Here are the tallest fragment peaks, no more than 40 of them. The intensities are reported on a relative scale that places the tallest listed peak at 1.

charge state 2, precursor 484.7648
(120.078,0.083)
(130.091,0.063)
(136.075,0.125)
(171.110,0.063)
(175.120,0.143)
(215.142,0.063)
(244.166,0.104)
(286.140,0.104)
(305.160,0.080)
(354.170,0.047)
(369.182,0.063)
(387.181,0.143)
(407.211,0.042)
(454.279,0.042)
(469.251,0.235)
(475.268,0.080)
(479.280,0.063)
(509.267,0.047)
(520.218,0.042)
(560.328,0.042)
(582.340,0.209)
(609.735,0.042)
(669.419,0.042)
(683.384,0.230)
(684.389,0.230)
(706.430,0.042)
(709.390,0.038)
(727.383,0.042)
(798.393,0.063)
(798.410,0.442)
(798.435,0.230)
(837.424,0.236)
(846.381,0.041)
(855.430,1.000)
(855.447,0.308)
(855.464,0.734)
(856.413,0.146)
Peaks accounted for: y1+ = 175.120, y5++ = 286.140, y6+ = 727.383, y7+ = 798.410, y8+ = 855.447, b2+ = 171.110, b6+ = 582.340, y3-H2O+ = 369.182, y8-H2O+ = 837.424
Match: IGARPSDPR - 85%
PTMs: none
Formula: C40H69N15O13
Monoisotopic mass: 967.5199 Da
Bond coverage: 6 of 8
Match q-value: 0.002
Precursor neutral mass: 967.515 Da
Stretches of unproven order: P5-S6, D7-P8

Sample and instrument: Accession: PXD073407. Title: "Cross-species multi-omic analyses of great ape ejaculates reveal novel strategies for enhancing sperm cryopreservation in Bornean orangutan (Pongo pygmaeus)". Species listed for the study: Pan troglodytes and Pongo pygmaeus. The proteins had been digested by trypsin. Instrument of acquisition: Orbitrap Fusion.